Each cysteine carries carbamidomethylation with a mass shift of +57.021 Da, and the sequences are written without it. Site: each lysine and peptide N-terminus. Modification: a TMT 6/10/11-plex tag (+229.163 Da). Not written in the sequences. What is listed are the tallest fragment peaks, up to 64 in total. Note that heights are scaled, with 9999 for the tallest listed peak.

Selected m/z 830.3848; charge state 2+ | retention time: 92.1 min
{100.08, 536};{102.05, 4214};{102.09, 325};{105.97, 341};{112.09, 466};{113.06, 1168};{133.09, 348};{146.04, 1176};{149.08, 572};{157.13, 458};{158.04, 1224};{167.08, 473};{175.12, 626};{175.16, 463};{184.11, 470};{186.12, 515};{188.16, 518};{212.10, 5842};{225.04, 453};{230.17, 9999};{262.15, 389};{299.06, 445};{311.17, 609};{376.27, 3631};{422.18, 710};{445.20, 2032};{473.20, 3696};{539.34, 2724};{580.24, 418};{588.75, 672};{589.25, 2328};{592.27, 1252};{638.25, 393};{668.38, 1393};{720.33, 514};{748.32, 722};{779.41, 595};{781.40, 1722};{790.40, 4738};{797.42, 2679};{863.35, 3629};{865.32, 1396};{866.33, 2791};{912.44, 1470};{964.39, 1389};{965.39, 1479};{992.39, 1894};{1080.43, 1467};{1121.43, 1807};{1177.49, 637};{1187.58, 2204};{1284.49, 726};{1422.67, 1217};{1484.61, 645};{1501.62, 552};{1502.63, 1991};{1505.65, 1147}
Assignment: Y[Phospho]FQDEEYK (very high, 99%)
Monoisotopic mass: 1658.7635 Da
Intensity explained: 56%
Bond coverage: 6 of 7
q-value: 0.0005
Protein match: Synaptic vesicle glycoprotein 2B (Sv2b, Q8BG39)
Location: 417-424
Order not shown by the fragments: F2-Q3
Fragment assignments: 102.05 [immonium E]; 230.17 [cleaved tag]; 376.27 [y1]; 445.20 [a1]; 473.20 [b1]; 539.34 [y2]; 592.27 [a2]; 668.38 [y3]; 720.33 [a3]; 748.32 [b3]; 779.41 [y4-H2O]; 781.40 [precursor-H3PO4²⁺]; 797.42 [y4]; 863.35 [b4]; 912.44 [y5]; 964.39 [a5]; 965.39 [a5 isotope]; 992.39 [b5]; 1121.43 [b6]; 1187.58 [y7]; 1284.49 [b7]

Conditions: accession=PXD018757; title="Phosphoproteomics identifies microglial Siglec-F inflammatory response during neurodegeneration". Origin (species): Mus musculus. Experimental condition: method: TMT labelled, phosphopeptide enrichment, LC-MS/MS; extract: phosphotyrosine enrichment. For digestion, trypsin was used. Fragmentation was carried out by HCD.